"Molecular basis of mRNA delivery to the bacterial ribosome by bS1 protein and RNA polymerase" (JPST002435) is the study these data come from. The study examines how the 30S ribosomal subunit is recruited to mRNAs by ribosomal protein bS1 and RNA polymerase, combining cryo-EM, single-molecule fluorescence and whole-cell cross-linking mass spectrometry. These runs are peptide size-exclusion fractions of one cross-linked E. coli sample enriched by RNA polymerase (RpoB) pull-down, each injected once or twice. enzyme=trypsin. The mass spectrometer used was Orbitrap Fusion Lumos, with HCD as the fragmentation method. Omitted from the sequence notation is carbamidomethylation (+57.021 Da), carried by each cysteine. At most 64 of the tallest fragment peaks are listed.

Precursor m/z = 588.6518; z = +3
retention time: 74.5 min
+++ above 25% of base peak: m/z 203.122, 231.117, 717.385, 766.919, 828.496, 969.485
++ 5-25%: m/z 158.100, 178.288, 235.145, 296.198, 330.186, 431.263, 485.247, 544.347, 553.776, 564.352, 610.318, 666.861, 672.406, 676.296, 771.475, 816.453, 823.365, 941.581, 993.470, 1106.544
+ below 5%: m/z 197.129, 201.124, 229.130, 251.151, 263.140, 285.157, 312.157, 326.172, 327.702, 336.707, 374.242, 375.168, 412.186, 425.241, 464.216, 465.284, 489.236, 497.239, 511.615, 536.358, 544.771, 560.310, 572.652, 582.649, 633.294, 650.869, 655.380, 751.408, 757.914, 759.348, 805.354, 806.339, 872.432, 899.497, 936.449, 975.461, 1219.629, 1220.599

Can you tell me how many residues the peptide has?
The peptide has 17 residues.

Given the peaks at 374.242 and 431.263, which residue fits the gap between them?
Peak-to-peak difference 57.021; matches glycine (G), residue mass 57.021.

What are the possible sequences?
VYSNPDFIGVQLGGAVK (confidence 99%)

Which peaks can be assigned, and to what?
[(235.145, "a2"), (263.140, "b2"), (285.157, "internal GVQ"), (336.707, "y7^2+"), (374.242, "y4"), (431.263, "y5"), (464.216, "b4"), (544.347, "y6"), (582.649, "parent-18^3+"), (650.869, "y13^2+"), (655.380, "y7-17"), (672.406, "y7"), (676.296, "b6"), (751.408, "y15^2+"), (771.475, "y8"), (805.354, "b7-18"), (806.339, "b7-17"), (823.365, "b7"), (828.496, "y9"), (936.449, "b8"), (941.581, "y10"), (975.461, "b9-18"), (993.470, "b9"), (1220.599, "b11")]

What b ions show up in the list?
b2, b4, b6, b7, b8, b9 and b11.

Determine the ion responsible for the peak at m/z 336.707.
Peak at m/z 336.707, assigned y7^2+: the last 7 residues (QLGGAVK), charge 2+.

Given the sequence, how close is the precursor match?
Error +4.6 ppm vs. calculated m/z 588.6491.